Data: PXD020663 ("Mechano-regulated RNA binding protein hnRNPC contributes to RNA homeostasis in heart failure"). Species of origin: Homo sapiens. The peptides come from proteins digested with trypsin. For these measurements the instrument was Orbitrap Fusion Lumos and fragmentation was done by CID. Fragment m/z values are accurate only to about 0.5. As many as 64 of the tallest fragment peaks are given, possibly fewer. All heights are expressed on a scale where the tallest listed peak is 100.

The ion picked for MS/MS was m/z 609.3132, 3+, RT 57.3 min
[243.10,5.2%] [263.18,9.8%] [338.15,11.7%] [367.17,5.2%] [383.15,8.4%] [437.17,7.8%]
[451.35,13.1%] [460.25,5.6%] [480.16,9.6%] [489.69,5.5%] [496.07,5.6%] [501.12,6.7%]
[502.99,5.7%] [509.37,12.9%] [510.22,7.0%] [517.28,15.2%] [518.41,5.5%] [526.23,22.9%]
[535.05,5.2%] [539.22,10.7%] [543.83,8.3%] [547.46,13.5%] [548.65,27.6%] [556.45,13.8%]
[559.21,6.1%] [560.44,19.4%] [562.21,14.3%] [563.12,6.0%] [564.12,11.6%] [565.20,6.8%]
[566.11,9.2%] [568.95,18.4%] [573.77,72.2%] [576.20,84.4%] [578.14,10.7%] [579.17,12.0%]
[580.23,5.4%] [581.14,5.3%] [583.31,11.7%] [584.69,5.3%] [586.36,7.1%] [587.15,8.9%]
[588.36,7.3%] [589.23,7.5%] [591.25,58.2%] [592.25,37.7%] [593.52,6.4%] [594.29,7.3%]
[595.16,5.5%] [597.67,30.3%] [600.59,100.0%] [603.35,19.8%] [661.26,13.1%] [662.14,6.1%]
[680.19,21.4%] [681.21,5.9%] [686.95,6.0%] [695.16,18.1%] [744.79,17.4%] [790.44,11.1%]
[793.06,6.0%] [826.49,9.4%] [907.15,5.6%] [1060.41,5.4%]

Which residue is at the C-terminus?
Arginine, R.

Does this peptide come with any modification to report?
Yes, it bears a TMTpro tag on the N-terminus.

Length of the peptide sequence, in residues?
12 residues.

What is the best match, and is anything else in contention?
[TMTpro]-QEVEENLNEVYR
Estimated probability: 0.99

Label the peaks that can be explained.
338.15: y2 +YR, 437.17: y3 +V, 566.11: y4 +E, 680.19: y5 +N, 583.31: y9(2+), 562.21: b2 +[TMTpro]-QE, 661.26: b3 +V, 790.44: b4 +E, 517.28: b6(2+) +EN, 573.77: b7(2+) +L, 695.16: b9(2+) +NE, 744.79: b10(2+) +V, 826.49: b11(2+) +Y, 603.35: prec-H2O(3+), 563.12: b2 iso1, 681.21: y5 iso1

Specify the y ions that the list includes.
y2, y3, y4, y5 and y9.

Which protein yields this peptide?
Integrin beta-4 (ITGB4, P16144), residues 845 to 856.

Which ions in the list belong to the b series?
b2, b3, b4, b6, b7, b9, b10 and b11.

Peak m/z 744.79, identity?
m/z 744.79 = b10(2+); the first 10 residues (QEVEENLNEV), charge 2+.